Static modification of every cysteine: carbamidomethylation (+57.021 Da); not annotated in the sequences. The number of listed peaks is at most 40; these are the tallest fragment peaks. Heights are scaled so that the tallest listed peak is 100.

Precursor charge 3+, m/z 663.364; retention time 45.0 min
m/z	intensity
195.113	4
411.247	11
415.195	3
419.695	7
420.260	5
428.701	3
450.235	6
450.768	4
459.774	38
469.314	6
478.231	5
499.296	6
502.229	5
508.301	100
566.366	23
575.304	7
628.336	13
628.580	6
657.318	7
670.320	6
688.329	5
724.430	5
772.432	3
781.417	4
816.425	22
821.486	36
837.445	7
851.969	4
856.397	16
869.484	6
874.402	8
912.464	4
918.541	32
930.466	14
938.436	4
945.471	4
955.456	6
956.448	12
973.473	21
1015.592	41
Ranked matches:
1) (carb)-NKPGPYSSVPPPSAPPPKK (prob. 90%)
Formula: C91H142N24O26 | Monoisotopic mass: 1987.0527 Da | Explained intensity: 77% | Source protein: Nucleolar and coiled-body phosphoprotein 1 (NOLC1, Q14978) | Protein positions: 284-302 | Organism: Homo sapiens | Neutral mass: 1987.070 Da | Order taken from the database: N1-S8, S13-A14, P16-K19
Interpreted peaks: 469.314: y4; 566.366: y5; 724.430: y7; 821.486: y8; 411.247: y8(2+); 918.541: y9; 459.774: y9(2+); 1015.592: y10; 508.301: y10(2+); 874.402: b8; 973.473: b9; 450.768: y9-18(2+); 499.296: y10-18(2+); 856.397: b8-18; 428.701: b8-18(2+); 955.456: b9-18; 956.448: b9-17; 478.231: b9-18(2+); 945.471: a9; 195.113: int. PP; 415.195: int. PGPY; 420.260: int. PPPK; 450.235: int. PPPSA; 502.229: int. PGPYS

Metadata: The sample was sourced from Homo sapiens. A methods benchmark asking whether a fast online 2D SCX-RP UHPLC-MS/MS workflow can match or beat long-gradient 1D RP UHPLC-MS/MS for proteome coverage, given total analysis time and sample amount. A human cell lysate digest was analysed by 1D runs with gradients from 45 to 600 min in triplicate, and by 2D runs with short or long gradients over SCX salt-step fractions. Sample conditions: run type: fraction series; material: cell lysate tryptic digest; method: 2D SCX-RP UHPLC-MS/MS, long gradients; fraction: SCX 500 mM salt step. For digestion, trypsin was used. The spectra were recorded with HCD fragmentation.